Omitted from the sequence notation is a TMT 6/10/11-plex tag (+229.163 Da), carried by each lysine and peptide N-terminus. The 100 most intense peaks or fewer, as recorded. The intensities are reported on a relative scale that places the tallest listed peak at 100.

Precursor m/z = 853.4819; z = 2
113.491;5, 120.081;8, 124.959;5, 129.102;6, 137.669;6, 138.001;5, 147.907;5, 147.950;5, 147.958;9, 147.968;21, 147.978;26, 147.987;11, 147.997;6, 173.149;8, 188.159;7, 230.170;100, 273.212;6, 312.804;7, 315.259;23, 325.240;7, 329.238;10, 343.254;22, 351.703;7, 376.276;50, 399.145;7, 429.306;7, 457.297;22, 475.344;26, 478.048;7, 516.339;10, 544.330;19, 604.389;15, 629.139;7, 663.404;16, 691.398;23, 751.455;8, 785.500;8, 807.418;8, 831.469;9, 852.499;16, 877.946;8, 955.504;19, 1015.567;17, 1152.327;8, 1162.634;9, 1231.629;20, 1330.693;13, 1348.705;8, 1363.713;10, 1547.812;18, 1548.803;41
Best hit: INSFYTFEVK
Confidence: high, 99%
Other possibilities: none
Molecular formula: C76[13C]8H126N14[15N]2O21; Calculated mass: 1704.9493 Da; Error: -0.0 ppm; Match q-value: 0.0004; Measured neutral mass: 1704.949 Da
Peak annotations:
120.081	imm(F)
230.170	intact tag
315.259	a1
343.254	b1
376.276	y1
429.306	a2
457.297	b2
475.344	y2
516.339	a3
544.330	b3
604.389	y3
663.404	a4
691.398	b4
751.455	y4
955.504	b6
1015.567	y6
1162.634	y7
1231.629	b8
1330.693	b9
1363.713	y9

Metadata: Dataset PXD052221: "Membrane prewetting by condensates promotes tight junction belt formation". The sample was taken from Canis lupus familiaris. Digestion of the proteins employed trypsin. Acquisition instrument: Orbitrap Fusion Lumos.